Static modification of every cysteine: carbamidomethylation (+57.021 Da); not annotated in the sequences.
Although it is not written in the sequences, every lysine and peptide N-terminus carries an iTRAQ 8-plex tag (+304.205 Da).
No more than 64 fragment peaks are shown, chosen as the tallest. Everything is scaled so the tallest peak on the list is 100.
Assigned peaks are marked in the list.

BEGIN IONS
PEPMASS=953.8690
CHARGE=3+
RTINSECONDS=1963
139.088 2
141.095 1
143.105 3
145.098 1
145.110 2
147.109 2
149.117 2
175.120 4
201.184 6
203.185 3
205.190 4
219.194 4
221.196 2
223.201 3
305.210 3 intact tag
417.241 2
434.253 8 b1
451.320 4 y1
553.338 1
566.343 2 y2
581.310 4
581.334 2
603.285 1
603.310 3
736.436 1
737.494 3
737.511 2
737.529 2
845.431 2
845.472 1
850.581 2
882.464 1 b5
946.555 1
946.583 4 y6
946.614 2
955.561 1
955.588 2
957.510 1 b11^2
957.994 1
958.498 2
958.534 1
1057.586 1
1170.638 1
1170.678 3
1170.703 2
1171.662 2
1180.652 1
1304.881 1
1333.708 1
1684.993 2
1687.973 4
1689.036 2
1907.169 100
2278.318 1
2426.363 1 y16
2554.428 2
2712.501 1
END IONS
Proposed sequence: EFPGFLENQKDPLAVDK
Certainty: 90%
Other candidates: none
Formula: C110[13C]21H207N30[15N]3O37
Error: -3.3 ppm
Share of listed intensity explained: 11%
Bond coverage: 5 of 16
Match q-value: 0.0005

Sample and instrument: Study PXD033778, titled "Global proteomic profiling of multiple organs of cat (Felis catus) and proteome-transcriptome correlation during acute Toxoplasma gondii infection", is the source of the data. Organism: Felis catus. Sample conditions: time: 7 days post-infection. Enzyme used for proteolysis: trypsin. Spectra were acquired on TripleTOF 5600.